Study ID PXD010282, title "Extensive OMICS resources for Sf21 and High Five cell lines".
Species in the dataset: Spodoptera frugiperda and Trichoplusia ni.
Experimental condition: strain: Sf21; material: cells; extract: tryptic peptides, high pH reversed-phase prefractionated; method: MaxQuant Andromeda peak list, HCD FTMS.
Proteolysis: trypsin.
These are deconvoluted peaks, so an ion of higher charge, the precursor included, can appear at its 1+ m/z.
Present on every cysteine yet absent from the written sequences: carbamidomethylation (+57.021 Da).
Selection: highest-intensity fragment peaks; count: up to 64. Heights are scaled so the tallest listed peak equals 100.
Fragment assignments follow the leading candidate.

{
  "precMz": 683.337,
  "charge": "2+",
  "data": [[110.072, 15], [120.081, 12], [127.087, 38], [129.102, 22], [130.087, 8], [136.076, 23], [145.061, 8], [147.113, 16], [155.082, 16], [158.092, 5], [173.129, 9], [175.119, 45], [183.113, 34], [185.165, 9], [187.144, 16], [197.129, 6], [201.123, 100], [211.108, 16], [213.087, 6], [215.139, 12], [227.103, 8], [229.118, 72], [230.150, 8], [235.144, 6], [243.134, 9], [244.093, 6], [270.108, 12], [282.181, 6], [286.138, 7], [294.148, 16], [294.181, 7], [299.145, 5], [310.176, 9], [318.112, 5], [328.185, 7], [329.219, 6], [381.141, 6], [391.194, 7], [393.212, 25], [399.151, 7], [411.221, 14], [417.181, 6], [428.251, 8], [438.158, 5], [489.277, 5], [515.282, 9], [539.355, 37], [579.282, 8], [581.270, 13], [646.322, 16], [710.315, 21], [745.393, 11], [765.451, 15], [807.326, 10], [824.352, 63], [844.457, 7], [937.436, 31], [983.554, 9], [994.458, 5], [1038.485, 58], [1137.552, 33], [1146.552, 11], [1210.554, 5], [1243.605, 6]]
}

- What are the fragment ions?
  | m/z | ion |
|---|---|
| 175.119 | y1 |
| 391.194 | y3 |
| 581.270 | y4 |
| 710.315 | y5 |
| 824.352 | y6 |
| 937.436 | y7 |
| 1038.485 | y8 |
| 1137.552 | y9 |
| 229.118 | b2 |
| 328.185 | b3 |
| 158.092 | y1-NH3 |
| 807.326 | y6-NH3 |
| 211.108 | b2-H2O |
| 310.176 | b3-H2O |
| 411.221 | b4-H2O |
| 201.123 | a2 |
| 187.144 | int. TI-CO |
| 197.129 | int. TI-H2O |
| 215.139 | int. TI |
| 244.093 | int. NE |
| 428.251 | int. VTIN |

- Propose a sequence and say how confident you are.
  EVVTINEW(kyn)TDR [high]